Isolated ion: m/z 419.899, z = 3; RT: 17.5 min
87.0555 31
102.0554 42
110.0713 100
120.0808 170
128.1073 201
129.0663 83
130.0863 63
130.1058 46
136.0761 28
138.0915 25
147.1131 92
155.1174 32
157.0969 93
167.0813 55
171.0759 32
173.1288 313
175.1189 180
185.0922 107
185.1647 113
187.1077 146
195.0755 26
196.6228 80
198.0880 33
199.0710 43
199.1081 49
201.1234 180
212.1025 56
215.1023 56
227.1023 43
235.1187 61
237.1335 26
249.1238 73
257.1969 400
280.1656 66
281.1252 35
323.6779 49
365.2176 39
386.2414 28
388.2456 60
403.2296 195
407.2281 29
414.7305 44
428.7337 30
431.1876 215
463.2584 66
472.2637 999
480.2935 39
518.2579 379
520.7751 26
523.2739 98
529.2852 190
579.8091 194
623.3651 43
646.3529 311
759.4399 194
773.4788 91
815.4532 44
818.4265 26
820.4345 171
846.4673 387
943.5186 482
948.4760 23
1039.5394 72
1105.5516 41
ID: VTNPSLKDVER
Assignment confidence: 99%
Also possible: nothing close
Mods: none
Calculated monoisotopic mass: 1256.6725 Da
Matched intensity: 62%
Observed mass: 1256.675 Da
Cleavage: one end was not made by the enzyme
Assignments:
87.0555 → immonium N
102.0554 → immonium E
157.0969 → int. PS-CO
167.0813 → int. PS-H2O
173.1288 → a_2
175.1189 → y_1
185.0922 → int. PS
187.1077 → int. DV-CO
201.1234 → b_2
212.1025 → int. NP
215.1023 → int. DV
323.6779 → y_5 2+
403.2296 → y_3
414.7305 → y_7-H2O 2+
463.2584 → y_8-H2O 2+
472.2637 → y_8 2+
518.2579 → y_4
520.7751 → y_9-NH3 2+
529.2852 → y_9 2+
579.8091 → y_10 2+
646.3529 → y_5
759.4399 → y_6
846.4673 → y_7
943.5186 → y_8

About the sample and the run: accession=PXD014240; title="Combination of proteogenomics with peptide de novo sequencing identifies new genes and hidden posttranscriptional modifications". Sample: Sordaria macrospora. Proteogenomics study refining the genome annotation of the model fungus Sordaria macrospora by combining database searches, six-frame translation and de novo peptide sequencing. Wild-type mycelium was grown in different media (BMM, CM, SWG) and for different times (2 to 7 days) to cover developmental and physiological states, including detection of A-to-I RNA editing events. Experimental condition: strain: R19027 (wild type); genotype: wild type; genome: PRJNA391581; material: mycelium; time: 7 days; medium: BMM liquid medium; method: trypsin digestion, pH 8. Enzyme: trypsin.